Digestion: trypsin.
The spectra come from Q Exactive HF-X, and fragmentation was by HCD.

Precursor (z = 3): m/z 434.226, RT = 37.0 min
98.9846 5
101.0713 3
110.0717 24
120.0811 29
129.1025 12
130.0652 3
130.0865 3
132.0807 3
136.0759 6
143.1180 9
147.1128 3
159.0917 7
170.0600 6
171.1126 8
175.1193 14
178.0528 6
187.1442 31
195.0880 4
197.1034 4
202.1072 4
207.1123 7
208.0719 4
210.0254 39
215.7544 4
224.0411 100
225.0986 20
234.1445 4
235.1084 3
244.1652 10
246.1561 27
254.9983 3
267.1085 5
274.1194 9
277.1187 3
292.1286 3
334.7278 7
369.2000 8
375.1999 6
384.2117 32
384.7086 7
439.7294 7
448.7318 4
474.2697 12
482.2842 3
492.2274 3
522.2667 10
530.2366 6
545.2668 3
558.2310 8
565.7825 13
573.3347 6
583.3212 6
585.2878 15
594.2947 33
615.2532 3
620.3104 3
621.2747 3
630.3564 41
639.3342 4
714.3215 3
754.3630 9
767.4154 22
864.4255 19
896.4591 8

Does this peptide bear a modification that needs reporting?
None.

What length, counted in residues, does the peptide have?
Its length is 12 residues.

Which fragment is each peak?
175.12 → y1
246.16 → y2
375.20 → y3
474.27 → y4
573.33 → y5
630.36 → y6
767.42 → y7
384.21 → y7 2+
896.46 → y8
448.73 → y8 2+
522.27 → y9 2+
565.78 → y10 2+
594.29 → y11 2+
171.11 → b2
439.73 → y8-H2O 2+
585.29 → y11-H2O 2+
143.12 → a2
195.09 → internal HG
207.11 → internal SF-CO
235.11 → internal SF
267.11 → internal EH
274.12 → internal GSF-H2O
277.12 → internal FE
292.13 → internal GSF
110.07 → immonium H
120.08 → immonium F

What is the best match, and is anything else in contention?
LGSFEHGVVEAR
Certainty: 99%

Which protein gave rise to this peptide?
Uncharacterized protein (Esi_0366_0004, D7FZE3), residues 496 to 507 (not unique: other genes encoding it, 3).

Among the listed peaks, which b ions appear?
b2.

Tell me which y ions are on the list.
y1, y2, y3, y4, y5, y6, y7, y8, y9, y10 and y11.